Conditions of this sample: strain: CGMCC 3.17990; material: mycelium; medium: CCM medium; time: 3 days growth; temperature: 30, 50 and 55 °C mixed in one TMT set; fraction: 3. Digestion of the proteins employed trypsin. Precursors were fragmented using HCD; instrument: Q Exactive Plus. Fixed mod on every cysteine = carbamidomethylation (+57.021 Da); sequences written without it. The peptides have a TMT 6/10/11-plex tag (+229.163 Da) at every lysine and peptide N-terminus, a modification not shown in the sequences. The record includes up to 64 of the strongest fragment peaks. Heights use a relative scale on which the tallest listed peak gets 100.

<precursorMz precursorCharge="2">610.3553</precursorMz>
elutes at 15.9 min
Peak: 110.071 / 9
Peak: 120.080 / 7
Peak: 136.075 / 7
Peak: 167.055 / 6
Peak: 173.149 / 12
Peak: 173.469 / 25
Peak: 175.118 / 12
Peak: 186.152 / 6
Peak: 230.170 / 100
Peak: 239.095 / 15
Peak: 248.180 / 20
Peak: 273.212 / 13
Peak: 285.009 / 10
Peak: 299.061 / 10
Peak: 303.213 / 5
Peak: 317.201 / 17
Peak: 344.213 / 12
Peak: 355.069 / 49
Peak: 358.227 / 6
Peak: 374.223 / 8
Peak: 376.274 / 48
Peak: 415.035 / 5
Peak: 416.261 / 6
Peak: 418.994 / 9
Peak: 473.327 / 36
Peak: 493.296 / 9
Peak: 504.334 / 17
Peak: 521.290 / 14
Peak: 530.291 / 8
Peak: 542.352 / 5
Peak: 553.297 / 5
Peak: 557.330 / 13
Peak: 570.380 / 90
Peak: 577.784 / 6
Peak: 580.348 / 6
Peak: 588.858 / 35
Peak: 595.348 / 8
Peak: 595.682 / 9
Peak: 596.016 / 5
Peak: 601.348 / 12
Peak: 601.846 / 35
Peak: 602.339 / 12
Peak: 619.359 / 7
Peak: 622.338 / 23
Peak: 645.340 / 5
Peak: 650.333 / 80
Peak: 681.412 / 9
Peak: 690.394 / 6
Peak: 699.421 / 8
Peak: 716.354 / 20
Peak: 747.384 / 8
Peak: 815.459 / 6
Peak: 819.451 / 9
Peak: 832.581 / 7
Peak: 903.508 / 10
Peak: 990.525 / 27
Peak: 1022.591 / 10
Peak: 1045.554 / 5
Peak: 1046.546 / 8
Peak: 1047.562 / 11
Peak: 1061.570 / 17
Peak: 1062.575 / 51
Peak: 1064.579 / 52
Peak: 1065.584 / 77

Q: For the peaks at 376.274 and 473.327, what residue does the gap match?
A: For a gap of 97.053, the match is proline (P), with residue mass 97.053.

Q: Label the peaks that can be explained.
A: 120.080 (imm F); 230.170 (whole tag); 317.201 (b1); 374.223 (b2); 376.274 (y1); 473.327 (y2); 493.296 (a3); 521.290 (b3); 570.380 (y3); 601.348 (parent-H2O++); 601.846 (parent-NH3++); 622.338 (a4); 650.333 (b4); 681.412 (y4-H2O); 699.421 (y4); 747.384 (b5); 903.508 (y6)

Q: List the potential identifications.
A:
1) SGFEPPK [99%]

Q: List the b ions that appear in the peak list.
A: b1, b2, b3, b4 and b5.